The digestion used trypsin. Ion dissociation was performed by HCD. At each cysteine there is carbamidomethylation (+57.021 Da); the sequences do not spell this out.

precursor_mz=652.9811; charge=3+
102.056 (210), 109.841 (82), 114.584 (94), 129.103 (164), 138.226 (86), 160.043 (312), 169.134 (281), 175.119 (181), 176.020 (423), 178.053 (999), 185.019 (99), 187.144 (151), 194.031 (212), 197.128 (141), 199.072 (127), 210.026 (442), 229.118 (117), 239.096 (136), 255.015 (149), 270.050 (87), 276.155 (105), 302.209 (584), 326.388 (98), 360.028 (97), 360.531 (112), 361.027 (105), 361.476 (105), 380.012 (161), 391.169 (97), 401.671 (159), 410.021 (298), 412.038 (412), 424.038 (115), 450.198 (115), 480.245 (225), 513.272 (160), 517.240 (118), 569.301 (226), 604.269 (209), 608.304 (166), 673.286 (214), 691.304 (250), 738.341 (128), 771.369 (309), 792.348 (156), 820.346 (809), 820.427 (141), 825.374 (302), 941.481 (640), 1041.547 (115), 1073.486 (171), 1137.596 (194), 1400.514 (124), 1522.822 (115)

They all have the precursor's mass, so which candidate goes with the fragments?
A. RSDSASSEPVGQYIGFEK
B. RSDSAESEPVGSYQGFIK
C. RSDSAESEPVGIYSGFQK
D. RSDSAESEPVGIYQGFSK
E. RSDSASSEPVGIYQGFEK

E, peptide RSDSASSEPVGIYQGFEK. Matching the b and y ions to the spectrum gives 10 for A, 1 for B, 1 for C, 1 for D and 12 for E.

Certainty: 0.99
Assignments: 102.056: E immonium, 129.103: y1-H2O, 276.155: y2, 401.671: b8-H2O++, 450.198: b9-H2O++, 480.245: y4, 517.240: b5, 569.301: y10++, 604.269: b6, 608.304: y5, 673.286: b7-H2O, 691.304: b7, 771.369: y6, 792.348: a8, 820.346: b8, 941.481: y8, 1073.486: b11, 1137.596: y10